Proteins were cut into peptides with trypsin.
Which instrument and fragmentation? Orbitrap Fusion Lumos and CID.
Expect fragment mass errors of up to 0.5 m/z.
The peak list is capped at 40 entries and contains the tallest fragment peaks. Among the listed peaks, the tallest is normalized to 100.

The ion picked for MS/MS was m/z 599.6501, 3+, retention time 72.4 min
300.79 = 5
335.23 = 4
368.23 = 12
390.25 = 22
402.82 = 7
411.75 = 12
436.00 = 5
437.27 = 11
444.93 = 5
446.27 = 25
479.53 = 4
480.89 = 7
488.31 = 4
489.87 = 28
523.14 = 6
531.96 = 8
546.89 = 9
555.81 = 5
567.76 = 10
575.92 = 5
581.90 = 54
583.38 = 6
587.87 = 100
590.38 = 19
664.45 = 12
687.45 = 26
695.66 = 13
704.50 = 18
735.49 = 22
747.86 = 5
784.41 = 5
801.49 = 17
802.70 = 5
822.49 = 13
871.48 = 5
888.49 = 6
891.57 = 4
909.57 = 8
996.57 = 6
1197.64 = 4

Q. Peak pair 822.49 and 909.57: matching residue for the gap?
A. It works out to 87.08, which fits serine (S) (residue mass 87.03).

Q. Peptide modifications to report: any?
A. Yes, the peptide has a TMT 6/10/11-plex tag on the N-terminus.

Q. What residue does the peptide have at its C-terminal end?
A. Residue: arginine (R).

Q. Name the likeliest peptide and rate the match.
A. (tmt)-SFSLASSSNSPISQR [99%]

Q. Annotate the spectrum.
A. 300.79 y5²⁺, 368.23 b5²⁺, 390.25 y3, 411.75 b6²⁺, 444.93 y8²⁺, 446.27 b2-H2O or b7-H2O²⁺, 488.31 y9²⁺, 489.87 b8-H2O²⁺, 531.96 y10²⁺, 546.89 b9-H2O²⁺, 555.81 b9²⁺, 567.76 y11²⁺, 583.38 y5-NH3, 590.38 b10-H2O²⁺, 664.45 b4, 687.45 y6, 695.66 b12-H2O²⁺, 704.50 b12²⁺, 735.49 b5, 747.86 b13²⁺, 784.41 y7-NH3, 801.49 y7, 822.49 b6, 871.48 y8-NH3, 888.49 y8, 891.57 b7-H2O, 909.57 b7, 996.57 b8, 1197.64 b10

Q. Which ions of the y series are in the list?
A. y3, y5, y6, y7, y8, y9, y10 and y11.

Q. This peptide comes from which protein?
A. Oxysterol-binding protein-related protein 11 (OSBPL11, Q9BXB4), residues 172 to 186.

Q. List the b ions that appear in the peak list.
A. b4, b5, b6, b7, b8, b9, b10, b12 and b13.

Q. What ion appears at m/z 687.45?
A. m/z 687.45 corresponds to y6, i.e. the last 6 residues (SPISQR), charge 1+.